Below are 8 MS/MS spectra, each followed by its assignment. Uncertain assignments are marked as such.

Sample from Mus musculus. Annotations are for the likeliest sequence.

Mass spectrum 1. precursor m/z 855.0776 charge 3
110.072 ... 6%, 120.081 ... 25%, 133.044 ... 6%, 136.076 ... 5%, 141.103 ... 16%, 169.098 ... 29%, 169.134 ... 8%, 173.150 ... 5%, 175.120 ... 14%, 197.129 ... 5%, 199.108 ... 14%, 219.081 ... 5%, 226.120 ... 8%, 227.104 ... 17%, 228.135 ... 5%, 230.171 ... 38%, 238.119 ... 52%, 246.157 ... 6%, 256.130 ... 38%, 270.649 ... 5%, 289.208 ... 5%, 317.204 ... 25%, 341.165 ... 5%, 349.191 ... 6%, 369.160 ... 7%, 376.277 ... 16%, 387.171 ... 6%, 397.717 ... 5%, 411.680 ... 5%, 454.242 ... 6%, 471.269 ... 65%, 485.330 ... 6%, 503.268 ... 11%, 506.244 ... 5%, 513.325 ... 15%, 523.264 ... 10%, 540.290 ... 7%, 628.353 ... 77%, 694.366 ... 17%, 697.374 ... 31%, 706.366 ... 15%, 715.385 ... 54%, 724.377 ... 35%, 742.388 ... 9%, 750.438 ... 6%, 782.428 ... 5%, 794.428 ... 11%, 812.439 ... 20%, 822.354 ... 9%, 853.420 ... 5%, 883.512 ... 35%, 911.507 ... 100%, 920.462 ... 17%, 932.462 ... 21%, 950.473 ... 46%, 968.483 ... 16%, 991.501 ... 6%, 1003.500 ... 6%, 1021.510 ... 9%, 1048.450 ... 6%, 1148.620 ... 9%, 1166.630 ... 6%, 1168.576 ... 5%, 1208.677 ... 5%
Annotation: 120.081: Imm-F, 141.103: internal PA-28, 169.098: internal PA, 169.134: internal PV-28, 175.120: y1, 197.129: internal PV, 199.108: internal PE-28, 219.081: internal SM, 226.120: internal PGA, 227.104: internal PE, 230.171: whole tag, 238.119: internal PAS-18, 246.157: y2, 256.130: internal PAS, 270.649: y6-98^2+, 289.208: a1, 317.204: b1, 387.171: internal PASM, 411.680: y8^2+, 454.242: y5-17, 471.269: y5, 485.330: a3, 513.325: b3, 540.290: y6-98, 628.353: b4, 697.374: b5-18, 715.385: b5, 724.377: y8-98, 794.428: b6-18, 812.439: b6, 822.354: y8, 853.420: y9-98, 883.512: a7, 911.507: b7, 950.473: y10-98, 1021.510: y11-98, 1048.450: y10, 1148.620: b10-18, 1166.630: b10, 1168.576: y12-98
Possible identities:
  (+229.16)-SPVDSPVPASMFAPEPSS(+79.97)PGAAR, probability 0.85
  (+229.16)-SPVDSPVPASMFAPEPS(+79.97)SPGAAR, probability 0.10
The fragments leave the site open.
Theoretical neutral mass: 2562.2028 Da | Bonds covered: 12 of 22 | Protein: GTP-binding protein 1 (Gtpbp1, O08582) | Residues: 8-30 | Measured neutral mass: 2562.211 Da

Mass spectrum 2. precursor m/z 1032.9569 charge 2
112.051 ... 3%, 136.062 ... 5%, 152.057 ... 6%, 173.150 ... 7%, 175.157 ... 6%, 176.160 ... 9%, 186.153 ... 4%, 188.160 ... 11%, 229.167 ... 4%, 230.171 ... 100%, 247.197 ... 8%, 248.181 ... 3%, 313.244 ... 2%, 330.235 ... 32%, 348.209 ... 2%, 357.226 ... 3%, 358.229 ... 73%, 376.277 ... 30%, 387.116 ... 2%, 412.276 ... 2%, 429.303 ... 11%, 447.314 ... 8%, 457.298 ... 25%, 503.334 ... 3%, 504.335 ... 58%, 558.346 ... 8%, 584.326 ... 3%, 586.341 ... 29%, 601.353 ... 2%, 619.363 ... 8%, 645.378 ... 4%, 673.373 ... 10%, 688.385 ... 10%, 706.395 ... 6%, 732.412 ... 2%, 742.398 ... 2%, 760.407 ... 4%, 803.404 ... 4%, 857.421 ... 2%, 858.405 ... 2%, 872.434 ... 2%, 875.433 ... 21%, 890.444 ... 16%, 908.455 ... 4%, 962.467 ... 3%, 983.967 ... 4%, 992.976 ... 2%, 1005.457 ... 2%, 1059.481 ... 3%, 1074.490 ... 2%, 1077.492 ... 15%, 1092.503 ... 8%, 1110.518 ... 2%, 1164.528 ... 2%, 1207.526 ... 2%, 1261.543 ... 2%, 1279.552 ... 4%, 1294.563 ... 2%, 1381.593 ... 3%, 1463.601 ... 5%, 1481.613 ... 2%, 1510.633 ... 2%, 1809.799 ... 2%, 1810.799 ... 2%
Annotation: 230.171: whole tag, 330.235: a1, 358.229: b1, 376.277: y1, 429.303: a2, 447.314: y2, 457.298: b2, 504.335: y3, 558.346: a3, 586.341: b3, 601.353: y4-18, 619.363: y4, 645.378: a4, 673.373: b4, 688.385: y5-98, 732.412: a5, 742.398: b5-18, 760.407: b5, 803.404: y6-98, 857.421: b6-18, 858.405: b6-17, 875.433: b6, 890.444: y7-98, 962.467: b7, 983.967: precursor-98^2+, 1059.481: b8-18, 1077.492: b8, 1092.503: y9-98, 1164.528: b9, 1207.526: y10-98, 1261.543: b10-18, 1279.552: b10, 1294.563: y11-98, 1381.593: y12-98, 1463.601: b12-98, 1510.633: y13-98
Possible identities:
  (+229.16)-QVESSDSDSDS(+79.97)DGAK(+229.16), probability 0.95
Theoretical neutral mass: 2063.8938 Da | Bonds covered: 14 of 14 | Protein: Intron Large complex component GCFC2 (Gcfc2, Q8BKT3) | Residues: 13-27 | Measured neutral mass: 2063.899 Da

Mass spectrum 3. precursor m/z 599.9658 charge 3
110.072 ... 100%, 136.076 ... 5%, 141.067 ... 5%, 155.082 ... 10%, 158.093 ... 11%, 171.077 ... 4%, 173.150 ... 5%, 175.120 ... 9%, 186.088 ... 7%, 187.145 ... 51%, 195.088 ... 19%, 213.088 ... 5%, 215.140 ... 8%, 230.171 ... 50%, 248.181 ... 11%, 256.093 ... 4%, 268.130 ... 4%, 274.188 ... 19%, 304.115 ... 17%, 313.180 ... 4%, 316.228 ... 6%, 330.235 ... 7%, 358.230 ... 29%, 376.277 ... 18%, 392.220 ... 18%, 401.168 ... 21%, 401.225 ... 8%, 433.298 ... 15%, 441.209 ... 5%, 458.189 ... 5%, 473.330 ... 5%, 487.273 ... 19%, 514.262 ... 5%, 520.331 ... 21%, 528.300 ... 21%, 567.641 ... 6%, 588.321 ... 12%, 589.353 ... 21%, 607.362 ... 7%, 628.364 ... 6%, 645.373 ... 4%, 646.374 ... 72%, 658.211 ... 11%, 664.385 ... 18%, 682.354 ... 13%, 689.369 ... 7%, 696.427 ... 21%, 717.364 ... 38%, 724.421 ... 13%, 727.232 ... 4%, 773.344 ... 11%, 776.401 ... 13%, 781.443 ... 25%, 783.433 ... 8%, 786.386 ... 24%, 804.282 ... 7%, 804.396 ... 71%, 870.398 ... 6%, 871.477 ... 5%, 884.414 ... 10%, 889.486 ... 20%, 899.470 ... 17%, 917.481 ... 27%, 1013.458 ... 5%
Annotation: 110.072: Imm-H, 195.088: internal HG, 230.171: whole tag, 330.235: a1, 358.230: b1, 376.277: y1, 392.220: y6-98^2+, 433.298: y2, 441.209: y6^2+, 487.273: b2, 520.331: y3, 588.321: b3, 589.353: y4-98, 646.374: y5-98, 689.369: a4, 717.364: b4, 776.401: a5, 783.433: y6-98, 786.386: b5-18, 804.396: b5, 889.486: a6, 899.470: b6-18, 917.481: b6
Possible identities:
  (+229.16)-QETESLHGS(+79.97)SGK(+229.16), probability 0.95
Theoretical neutral mass: 1796.8712 Da | Bonds covered: 9 of 11 | Protein: Exocyst complex component 1 (Exoc1, Q8R3S6) | Residues: 455-466 | Measured neutral mass: 1796.876 Da

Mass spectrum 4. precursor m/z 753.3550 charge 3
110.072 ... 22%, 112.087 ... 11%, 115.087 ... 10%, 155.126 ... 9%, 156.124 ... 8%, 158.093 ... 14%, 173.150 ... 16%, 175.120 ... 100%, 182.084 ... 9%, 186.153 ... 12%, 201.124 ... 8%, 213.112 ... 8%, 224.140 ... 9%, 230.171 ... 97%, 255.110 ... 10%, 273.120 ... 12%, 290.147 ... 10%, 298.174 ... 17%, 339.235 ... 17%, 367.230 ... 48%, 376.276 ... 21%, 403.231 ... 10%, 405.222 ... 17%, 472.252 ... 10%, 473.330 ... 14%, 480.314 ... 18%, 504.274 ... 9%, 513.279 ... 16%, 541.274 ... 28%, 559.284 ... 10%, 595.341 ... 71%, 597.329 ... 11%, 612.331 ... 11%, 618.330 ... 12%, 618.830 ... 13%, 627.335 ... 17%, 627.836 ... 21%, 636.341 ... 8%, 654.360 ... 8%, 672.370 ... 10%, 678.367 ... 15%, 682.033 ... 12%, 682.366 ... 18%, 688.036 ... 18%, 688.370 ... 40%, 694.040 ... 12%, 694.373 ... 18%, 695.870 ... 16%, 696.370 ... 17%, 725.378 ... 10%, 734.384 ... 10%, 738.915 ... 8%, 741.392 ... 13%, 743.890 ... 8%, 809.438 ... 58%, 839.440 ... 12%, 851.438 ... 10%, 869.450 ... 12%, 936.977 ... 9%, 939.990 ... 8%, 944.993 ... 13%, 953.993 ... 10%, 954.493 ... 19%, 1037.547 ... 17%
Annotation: 110.072: Imm-H, 112.087: Imm-R-17, 158.093: y1-17, 175.120: y1, 201.124: internal LS, 230.171: whole tag, 273.120: y2-17, 290.147: y2, 298.174: b3^2+, 339.235: a1, 367.230: b1, 403.231: y3, 405.222: b5^2+, 472.252: y4-98, 480.314: b2, 513.279: internal LDRQ, 559.284: y5-98, 595.341: b3, 597.329: b8^2+, 672.370: y6-98, 695.870: b10-98^2+, 696.370: b10-98^2+ 13C, 809.438: b5, 1037.547: b7
Possible identities:
  (+229.16)-HLDVDLDRQS(+79.97)LSS(+79.97)IDR, probability 0.85
  (+229.16)-HLDVDLDRQS(+79.97)LS(+79.97)SIDR, probability 0.15
The fragments leave the site open.
Theoretical neutral mass: 2257.0344 Da | Bonds covered: 9 of 15 | Protein: Brefeldin A-inhibited guanine nucleotide-exchange protein 2 (Arfgef2, A2A5R2) | Residues: 1509-1524 | Measured neutral mass: 2257.043 Da

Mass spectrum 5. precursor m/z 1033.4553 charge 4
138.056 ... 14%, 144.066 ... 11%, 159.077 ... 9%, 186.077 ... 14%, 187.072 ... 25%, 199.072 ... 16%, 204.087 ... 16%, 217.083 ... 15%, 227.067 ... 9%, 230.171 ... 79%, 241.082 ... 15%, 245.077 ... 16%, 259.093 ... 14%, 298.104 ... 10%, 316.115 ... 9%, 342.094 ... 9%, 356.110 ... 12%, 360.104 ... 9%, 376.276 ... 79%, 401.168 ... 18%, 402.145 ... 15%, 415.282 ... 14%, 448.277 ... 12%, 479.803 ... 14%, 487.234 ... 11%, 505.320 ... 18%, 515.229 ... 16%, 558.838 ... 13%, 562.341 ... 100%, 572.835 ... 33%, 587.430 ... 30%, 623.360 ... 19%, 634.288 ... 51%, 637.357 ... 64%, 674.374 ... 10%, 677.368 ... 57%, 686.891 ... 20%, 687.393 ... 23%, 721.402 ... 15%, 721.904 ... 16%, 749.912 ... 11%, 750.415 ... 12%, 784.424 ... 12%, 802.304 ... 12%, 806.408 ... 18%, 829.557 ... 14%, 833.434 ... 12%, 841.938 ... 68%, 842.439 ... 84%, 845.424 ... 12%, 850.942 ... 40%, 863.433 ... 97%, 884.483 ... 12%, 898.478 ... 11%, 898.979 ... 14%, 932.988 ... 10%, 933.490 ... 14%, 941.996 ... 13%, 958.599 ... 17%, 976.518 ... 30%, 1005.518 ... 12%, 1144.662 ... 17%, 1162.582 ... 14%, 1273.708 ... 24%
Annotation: 159.077: internal EG-28, 187.072: internal EG, 217.083: internal ED-28, 227.067: internal ED-18, 230.171: whole tag, 241.082: internal EE-18, 245.077: internal ED, 259.093: internal EE, 298.104: internal EEG-18, 316.115: internal EEG, 342.094: internal EDD-18, 360.104: internal EDD, 376.276: y1, 415.282: b3^2+, 479.803: b4^2+, 505.320: y2, 562.341: y3, 572.835: b6^2+, 587.430: b1, 637.357: b7^2+, 677.368: y4, 686.891: b8^2+, 687.393: b8^2+ 13C, 721.402: b9-98^2+, 721.904: b9-98^2+ 13C, 749.912: b10-98^2+, 750.415: b10-98^2+ 13C, 806.408: y5, 829.557: b3, 845.424: y6-18, 850.942: b12-98^2+, 863.433: y6, 958.599: b4, 976.518: y7, 1144.662: b6, 1162.582: y9, 1273.708: b7
Possible identities:
  (+229.16)-K(+229.16)LEEGEEVS(+79.97)GSDISGS(+79.97)EEDDEEGELGEDGEK(+229.16), probability 0.45
  (+229.16)-K(+229.16)LEEGEEVS(+79.97)GSDIS(+79.97)GSEEDDEEGELGEDGEK(+229.16), probability 0.40
  (+229.16)-K(+229.16)LEEGEEVS(+79.97)GS(+79.97)DISGSEEDDEEGELGEDGEK(+229.16), probability 0.05
The fragments leave the site open.
Protein: Kinesin-like protein KIF3A (Kif3a, P28741) | Residues: 373-403 | Measured neutral mass: 4129.792 Da

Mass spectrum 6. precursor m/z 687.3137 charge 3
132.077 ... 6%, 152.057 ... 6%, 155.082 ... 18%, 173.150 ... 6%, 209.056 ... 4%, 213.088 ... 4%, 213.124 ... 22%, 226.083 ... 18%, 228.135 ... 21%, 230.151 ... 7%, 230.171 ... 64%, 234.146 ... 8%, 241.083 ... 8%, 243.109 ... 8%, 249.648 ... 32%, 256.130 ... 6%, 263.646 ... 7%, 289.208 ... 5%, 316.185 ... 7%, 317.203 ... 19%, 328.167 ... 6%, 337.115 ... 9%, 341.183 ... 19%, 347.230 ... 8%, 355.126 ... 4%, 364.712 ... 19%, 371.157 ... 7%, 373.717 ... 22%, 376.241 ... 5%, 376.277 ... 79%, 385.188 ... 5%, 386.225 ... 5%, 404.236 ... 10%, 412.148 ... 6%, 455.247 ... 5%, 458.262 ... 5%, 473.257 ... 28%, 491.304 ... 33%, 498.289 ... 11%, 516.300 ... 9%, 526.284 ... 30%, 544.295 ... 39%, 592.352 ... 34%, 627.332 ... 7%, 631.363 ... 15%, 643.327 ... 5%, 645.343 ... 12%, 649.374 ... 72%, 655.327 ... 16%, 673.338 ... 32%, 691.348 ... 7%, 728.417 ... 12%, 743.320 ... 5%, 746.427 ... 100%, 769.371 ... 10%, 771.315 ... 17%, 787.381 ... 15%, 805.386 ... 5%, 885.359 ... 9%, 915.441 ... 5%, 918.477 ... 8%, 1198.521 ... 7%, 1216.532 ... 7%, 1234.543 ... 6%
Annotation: 155.082: internal PG, 213.088: internal DP, 230.171: whole tag, 243.109: internal NQ, 256.130: internal PGT, 289.208: a1, 316.185: y4-18^2+, 317.203: b1, 364.712: y5-18^2+, 371.157: internal DPGT, 373.717: y5^2+, 376.241: a2, 376.277: y1, 386.225: b2-18, 404.236: b2, 473.257: b3-98, 491.304: y2, 544.295: b4-98, 592.352: y3, 631.363: y4-18, 649.374: y4, 673.338: b5-98, 728.417: y5-18, 743.320: a5, 746.427: y5, 771.315: b5, 787.381: b6-98, 885.359: b6, 915.441: b7-98, 918.477: y7, 1216.532: b10-98
Possible identities:
  (+229.16)-SSS(+79.97)AENQEGDPGTDK(+229.16), probability 0.90
  (+229.16)-SS(+79.97)SAENQEGDPGTDK(+229.16), probability 0.05
The fragments leave the site open.
Theoretical neutral mass: 2058.9149 Da | Bonds covered: 10 of 14 | Protein: Histone-lysine N-methyltransferase NSD2 (Nsd2, Q8BVE8) | Residues: 406-420 | Measured neutral mass: 2058.919 Da

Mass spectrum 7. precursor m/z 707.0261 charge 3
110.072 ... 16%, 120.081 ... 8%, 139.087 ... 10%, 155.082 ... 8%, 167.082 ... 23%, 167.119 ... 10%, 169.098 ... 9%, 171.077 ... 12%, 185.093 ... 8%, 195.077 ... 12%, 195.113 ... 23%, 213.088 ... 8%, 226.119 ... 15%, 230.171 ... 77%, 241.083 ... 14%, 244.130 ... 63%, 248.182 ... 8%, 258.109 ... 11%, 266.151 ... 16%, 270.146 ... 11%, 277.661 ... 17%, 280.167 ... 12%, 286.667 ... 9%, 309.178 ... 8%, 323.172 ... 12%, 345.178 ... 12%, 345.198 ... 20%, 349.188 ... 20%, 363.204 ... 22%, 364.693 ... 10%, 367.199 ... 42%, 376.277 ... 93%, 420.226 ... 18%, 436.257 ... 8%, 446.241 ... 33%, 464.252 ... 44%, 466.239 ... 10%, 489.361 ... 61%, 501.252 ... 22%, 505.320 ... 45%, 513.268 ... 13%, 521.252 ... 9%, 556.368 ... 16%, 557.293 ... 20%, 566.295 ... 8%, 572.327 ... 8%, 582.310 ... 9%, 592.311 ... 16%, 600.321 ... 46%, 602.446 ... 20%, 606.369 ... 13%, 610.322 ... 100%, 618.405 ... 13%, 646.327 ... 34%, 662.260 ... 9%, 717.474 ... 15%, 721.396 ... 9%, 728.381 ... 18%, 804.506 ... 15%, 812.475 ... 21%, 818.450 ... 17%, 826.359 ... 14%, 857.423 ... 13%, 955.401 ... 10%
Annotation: 230.171: whole tag, 345.198: b1, 376.277: y1, 489.361: y2, 501.252: b3-98, 600.321: b4-98, 602.446: y3, 717.474: y4, 728.381: b5-98, 804.506: y5, 826.359: b5, 857.423: b6-98, 955.401: b6
Possible identities:
  (+229.16)-DSS(+79.97)VQEATSTSDILK(+229.16), probability 0.70
  (+229.16)-DS(+79.97)SVQEATSTSDILK(+229.16), probability 0.25
The fragments leave the site open.
Protein: Serine/arginine repetitive matrix protein 1 (Srrm1, Q52KI8) | Residues: 232-246 | Measured neutral mass: 2118.056 Da

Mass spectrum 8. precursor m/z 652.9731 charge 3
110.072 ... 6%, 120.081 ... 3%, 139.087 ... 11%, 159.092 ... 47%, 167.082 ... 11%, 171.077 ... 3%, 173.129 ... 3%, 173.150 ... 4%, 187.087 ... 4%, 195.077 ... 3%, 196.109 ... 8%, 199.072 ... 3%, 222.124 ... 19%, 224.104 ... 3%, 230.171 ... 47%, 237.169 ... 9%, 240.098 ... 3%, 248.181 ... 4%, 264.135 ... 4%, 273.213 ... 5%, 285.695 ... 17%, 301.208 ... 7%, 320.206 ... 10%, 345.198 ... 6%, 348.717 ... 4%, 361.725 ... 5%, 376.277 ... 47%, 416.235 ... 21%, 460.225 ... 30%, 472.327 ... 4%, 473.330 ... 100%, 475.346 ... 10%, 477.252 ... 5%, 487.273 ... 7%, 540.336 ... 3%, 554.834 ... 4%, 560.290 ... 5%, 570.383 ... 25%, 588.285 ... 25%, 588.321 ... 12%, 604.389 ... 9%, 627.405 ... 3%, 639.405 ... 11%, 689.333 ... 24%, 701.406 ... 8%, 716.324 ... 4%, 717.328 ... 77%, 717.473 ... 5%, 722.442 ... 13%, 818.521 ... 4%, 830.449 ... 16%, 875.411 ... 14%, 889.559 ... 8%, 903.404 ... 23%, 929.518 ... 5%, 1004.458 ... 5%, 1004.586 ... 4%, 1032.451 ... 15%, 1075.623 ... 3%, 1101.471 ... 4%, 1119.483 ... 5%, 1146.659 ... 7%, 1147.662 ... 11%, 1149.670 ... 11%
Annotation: 159.092: Imm-W, 230.171: whole tag, 237.169: y2^2+, 285.695: y3^2+, 320.206: y4-98^2+, 345.198: b1, 376.277: y1, 460.225: b2, 473.330: y2, 560.290: a3, 570.383: y3, 588.285: b3, 639.405: y4-98, 689.333: a4, 717.328: b4, 875.411: a5, 903.404: b5, 1004.458: a6, 1032.451: b6, 1101.471: b7-18, 1119.483: b7
Possible identities:
  (+229.16)-DDQEWESTS(+79.97)PPK(+229.16), probability 0.98
Theoretical neutral mass: 1955.8919 Da | Bonds covered: 10 of 11 | Protein: Death-associated protein 1 (Dap, Q91XC8) | Residues: 43-54 | Measured neutral mass: 1955.897 Da